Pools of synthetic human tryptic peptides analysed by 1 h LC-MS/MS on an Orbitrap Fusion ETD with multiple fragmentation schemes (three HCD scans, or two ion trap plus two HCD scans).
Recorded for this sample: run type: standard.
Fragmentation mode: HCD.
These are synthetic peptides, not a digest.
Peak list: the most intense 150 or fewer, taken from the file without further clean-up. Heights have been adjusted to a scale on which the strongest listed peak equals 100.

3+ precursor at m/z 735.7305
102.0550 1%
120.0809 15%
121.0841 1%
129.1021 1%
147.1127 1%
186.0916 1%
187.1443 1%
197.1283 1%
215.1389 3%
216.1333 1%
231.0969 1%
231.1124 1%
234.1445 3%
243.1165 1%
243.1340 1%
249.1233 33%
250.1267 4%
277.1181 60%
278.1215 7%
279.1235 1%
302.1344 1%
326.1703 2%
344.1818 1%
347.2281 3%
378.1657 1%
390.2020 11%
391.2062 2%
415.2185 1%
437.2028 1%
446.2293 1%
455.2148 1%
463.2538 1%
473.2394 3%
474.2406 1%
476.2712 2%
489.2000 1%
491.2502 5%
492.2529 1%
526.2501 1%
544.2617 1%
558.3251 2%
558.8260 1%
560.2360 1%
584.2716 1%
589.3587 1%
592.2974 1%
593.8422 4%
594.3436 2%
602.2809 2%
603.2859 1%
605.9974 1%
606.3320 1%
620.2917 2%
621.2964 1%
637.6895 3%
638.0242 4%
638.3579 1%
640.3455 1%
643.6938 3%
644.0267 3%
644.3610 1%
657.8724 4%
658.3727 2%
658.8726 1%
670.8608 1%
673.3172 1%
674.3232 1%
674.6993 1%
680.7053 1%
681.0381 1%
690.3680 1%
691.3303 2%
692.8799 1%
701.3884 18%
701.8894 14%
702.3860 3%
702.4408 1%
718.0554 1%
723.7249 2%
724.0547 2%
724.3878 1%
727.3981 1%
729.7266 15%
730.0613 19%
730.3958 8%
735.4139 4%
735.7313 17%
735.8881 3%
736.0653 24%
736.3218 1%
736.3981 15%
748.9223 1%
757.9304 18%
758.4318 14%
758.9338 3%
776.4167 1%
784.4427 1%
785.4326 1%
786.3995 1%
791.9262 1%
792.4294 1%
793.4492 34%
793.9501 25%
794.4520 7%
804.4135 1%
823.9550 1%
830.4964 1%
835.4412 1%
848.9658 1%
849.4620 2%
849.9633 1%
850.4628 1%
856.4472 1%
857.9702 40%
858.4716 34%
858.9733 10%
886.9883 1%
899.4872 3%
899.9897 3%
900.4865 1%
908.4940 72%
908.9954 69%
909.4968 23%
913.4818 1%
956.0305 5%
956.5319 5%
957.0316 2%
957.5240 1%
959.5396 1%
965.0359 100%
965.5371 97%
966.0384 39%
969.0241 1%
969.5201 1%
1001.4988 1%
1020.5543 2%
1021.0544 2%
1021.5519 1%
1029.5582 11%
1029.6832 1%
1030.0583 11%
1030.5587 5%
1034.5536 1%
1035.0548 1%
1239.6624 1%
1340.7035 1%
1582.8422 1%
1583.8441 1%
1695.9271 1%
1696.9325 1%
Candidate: FELTEALSQAREQLLELSK
Confidence: near certain
Modifications: none
Precursor mass error: +0.4 ppm
Backbone bonds with an ion: 18 of 18
Stretches of unproven order: none
Ions assigned:
m/z 965.0359: y17++
m/z 965.5371: y17++ isotope
m/z 908.4940: y16++
m/z 908.9954: y16++ isotope
m/z 277.1181: b2
m/z 857.9702: y15++
m/z 966.0384: y17++ 2nd isotope
m/z 858.4716: y15++ isotope
m/z 793.4492: y14++
m/z 249.1233: a2
m/z 793.9501: y14++ isotope
m/z 736.0653: precursor+++ isotope
m/z 909.4968: y16++ 2nd isotope
m/z 730.0613: precursor-H2O+++ isotope
m/z 701.3884: y12++
m/z 757.9304: y13++
m/z 735.7313: precursor+++
m/z 736.3981: precursor+++ 2nd isotope
m/z 729.7266: precursor-H2O+++
m/z 120.0809: imm. F
m/z 758.4318: y13++ isotope
m/z 701.8894: y12++ isotope
m/z 390.2020: b3
m/z 1030.0583: y18++ isotope
m/z 1029.5582: y18++
m/z 858.9733: y15++ 2nd isotope
m/z 730.3958: precursor-H2O+++ 2nd isotope
m/z 278.1215: b2 isotope
m/z 794.4520: y14++ 2nd isotope
m/z 956.5319: y17-H2O++ isotope
m/z 1030.5587: y18++ 2nd isotope
m/z 956.0305: y17-H2O++
m/z 491.2502: b4
m/z 657.8724: y11++
m/z 593.8422: y10++
m/z 250.1267: a2 isotope
m/z 215.1389: int LT
m/z 643.6938: y17+++
m/z 644.0267: y17+++ isotope
m/z 473.2394: b4-H2O
m/z 702.3860: y12++ 2nd isotope
m/z 899.4872: y16-H2O++
m/z 758.9338: y13++ 2nd isotope
m/z 234.1445: y2
m/z 899.9897: y16-H2O++ isotope
m/z 347.2281: y3
m/z 658.3727: y11++ isotope
m/z 602.2809: b5-H2O
m/z 957.0316: y17-H2O++ 2nd isotope
m/z 1021.0544: y18-H2O++ isotope
m/z 620.2917: b5
m/z 691.3303: b6
m/z 1020.5543: y18-H2O++
m/z 594.3436: y10++ isotope
m/z 476.2712: y4
m/z 391.2062: b3 isotope
m/z 326.1703: int ELT-H2O
m/z 558.3251: y9++
m/z 849.4620: y15-H2O++ isotope
m/z 848.9658: y15-H2O++
m/z 673.3172: b6-H2O
m/z 644.3610: y17+++ 2nd isotope
m/z 415.2185: int LTEA
m/z 187.1443: int LT-CO
m/z 786.3995: b7-H2O
m/z 147.1127: y1
m/z 589.3587: y5
m/z 804.4135: b7
m/z 606.3320: y16+++ isotope
m/z 344.1818: int ELT
m/z 492.2529: b4 isotope
m/z 129.1021: y1-H2O
m/z 558.8260: y9++ isotope
m/z 463.2538: a4
m/z 959.5396: y8
m/z 121.0841: imm. F isotope
m/z 197.1283: int LT-H2O
m/z 784.4427: y14-H2O++
m/z 1021.5519: y18-H2O++ 2nd isotope
m/z 603.2859: b5-H2O isotope
m/z 302.1344: int TEA
m/z 474.2406: b4-H2O isotope
m/z 621.2964: b5 isotope
m/z 231.0969: int TE
m/z 900.4865: y16-H2O++ 2nd isotope
m/z 243.1340: int EL
m/z 674.3232: b6-H2O isotope
m/z 692.8799: y12-NH3++
m/z 592.2974: a5
m/z 658.8726: y11++ 2nd isotope
m/z 1001.4988: b9-H2O
m/z 605.9974: y16+++
m/z 102.0550: imm. E
m/z 702.4408: y6
m/z 830.4964: y7
m/z 849.9633: y15-H2O++ 2nd isotope
m/z 776.4167: a7
m/z 850.4628: y15-H2O++ 3rd isotope
m/z 279.1235: b2 2nd isotope
m/z 748.9223: y13-H2O++
m/z 216.1333: y2-H2O
m/z 856.4472: b15-H2O++